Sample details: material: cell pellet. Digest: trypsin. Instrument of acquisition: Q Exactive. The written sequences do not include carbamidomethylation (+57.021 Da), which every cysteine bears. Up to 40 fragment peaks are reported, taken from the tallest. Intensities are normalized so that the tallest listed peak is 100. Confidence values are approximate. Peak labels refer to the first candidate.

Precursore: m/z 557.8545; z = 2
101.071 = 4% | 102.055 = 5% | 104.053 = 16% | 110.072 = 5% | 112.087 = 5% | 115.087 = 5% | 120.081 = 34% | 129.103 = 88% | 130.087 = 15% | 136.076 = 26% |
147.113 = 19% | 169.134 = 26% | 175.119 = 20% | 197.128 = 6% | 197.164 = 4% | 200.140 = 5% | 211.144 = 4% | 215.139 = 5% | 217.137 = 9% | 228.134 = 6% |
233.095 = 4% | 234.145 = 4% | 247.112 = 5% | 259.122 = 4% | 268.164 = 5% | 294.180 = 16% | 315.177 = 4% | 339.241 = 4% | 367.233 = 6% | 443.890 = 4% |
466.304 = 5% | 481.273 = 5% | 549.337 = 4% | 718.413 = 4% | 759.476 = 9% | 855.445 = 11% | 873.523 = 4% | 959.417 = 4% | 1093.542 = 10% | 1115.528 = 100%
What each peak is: 147.113 y1, 294.180 y2, 549.337 y5, 759.476 y7, 873.523 y8, 129.103 y1-H2O, 130.087 y1-NH3, 120.081 F immonium
Leading candidate: KINPLGVVFK, secure
Mass error: +3.1 ppm
Cleavages seen: 5 of 9
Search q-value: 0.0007
Precursor neutral mass: 1113.694 Da